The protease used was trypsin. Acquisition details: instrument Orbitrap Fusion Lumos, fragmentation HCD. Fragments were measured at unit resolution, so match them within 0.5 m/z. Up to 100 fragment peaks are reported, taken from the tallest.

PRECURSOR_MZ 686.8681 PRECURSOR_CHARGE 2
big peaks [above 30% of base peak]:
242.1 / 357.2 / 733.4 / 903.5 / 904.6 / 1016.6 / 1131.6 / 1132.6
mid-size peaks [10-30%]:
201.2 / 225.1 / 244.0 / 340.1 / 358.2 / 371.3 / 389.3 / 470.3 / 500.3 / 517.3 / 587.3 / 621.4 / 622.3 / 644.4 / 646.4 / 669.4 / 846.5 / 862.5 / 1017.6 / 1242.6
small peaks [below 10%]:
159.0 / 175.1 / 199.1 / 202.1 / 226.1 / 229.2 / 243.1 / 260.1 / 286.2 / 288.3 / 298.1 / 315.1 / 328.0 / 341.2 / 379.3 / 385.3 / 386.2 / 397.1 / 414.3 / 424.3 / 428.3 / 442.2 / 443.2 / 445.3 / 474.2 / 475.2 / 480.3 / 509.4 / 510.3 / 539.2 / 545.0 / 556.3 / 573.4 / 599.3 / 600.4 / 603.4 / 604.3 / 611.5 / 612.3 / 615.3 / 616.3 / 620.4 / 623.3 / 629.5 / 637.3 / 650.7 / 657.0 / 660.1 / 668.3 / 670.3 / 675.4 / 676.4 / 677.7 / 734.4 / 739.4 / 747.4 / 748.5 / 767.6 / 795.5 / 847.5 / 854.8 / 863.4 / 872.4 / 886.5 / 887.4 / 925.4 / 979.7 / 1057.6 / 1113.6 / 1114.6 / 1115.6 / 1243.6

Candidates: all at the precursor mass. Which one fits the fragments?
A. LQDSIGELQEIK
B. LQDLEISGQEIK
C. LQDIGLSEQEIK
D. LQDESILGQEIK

C fits best. How many b and y ions does each candidate match? 8 for A, 11 for B, 13 for C and 10 for D.

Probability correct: 0.99
Assignments:
  225.1 b2-NH3+
  242.1 b2+
  260.1 y2+
  340.1 b3-NH3+
  357.2 b3+
  358.2 b3+ M+1
  371.3 y3-H2O+
  389.3 y3+
  442.2 a4+
  470.3 b4+
  500.3 y4-NH3+
  509.4 b5-H2O+
  517.3 y4+
  646.4 y5+
  733.4 y6+
  734.4 y6+ M+1
  846.5 y7+
  847.5 y7+ M+1
  886.5 y8-NH3+
  887.4 y8-NH3+ M+1
  903.5 y8+
  904.6 y8+ M+1
  1016.6 y9+
  1017.6 y9+ M+1
  1113.6 b10+ or y10-H2O+
  1114.6 y10-NH3+
  1115.6 y10-NH3+ M+1
  1131.6 y10+
  1132.6 y10+ M+1
  1242.6 y11-NH3+
  1243.6 y11-NH3+ M+1